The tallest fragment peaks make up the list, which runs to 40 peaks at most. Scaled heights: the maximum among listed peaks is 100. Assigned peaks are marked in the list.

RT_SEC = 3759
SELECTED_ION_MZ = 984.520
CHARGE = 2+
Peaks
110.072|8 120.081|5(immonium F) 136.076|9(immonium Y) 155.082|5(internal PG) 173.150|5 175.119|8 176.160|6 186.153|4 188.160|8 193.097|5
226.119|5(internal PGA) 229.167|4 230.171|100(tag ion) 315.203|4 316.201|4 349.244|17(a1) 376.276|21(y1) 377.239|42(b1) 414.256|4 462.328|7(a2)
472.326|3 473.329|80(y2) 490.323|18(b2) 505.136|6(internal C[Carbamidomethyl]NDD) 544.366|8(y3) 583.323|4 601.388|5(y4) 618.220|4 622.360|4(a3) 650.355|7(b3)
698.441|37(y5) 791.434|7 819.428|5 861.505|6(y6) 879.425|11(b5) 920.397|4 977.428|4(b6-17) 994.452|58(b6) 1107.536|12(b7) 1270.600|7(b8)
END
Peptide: [TMT6plex]-FIC[Carbamidomethyl]NDDIYPGAPK[TMT6plex]
Assignment confidence: 99%
Modifications: a TMT 6/10/11-plex tag on the N-terminus, carbamidomethylation on C3 and a TMT 6/10/11-plex tag on K13 | Formula: C84[13C]8H140N18[15N]2O25S | Calculated mass: 1967.0228 Da | Bonds covered: 11 of 12 | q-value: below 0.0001 | Species: Mus musculus | Residues whose order the peaks leave open: N4-D5

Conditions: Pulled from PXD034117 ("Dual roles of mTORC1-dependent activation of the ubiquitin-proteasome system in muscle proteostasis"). This one is from Mus musculus. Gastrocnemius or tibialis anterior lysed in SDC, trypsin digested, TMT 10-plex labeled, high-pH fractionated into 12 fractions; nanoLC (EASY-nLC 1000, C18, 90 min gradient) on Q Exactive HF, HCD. Sample details: material: skeletal muscle. Digest: trypsin. Instrument = Q Exactive HF.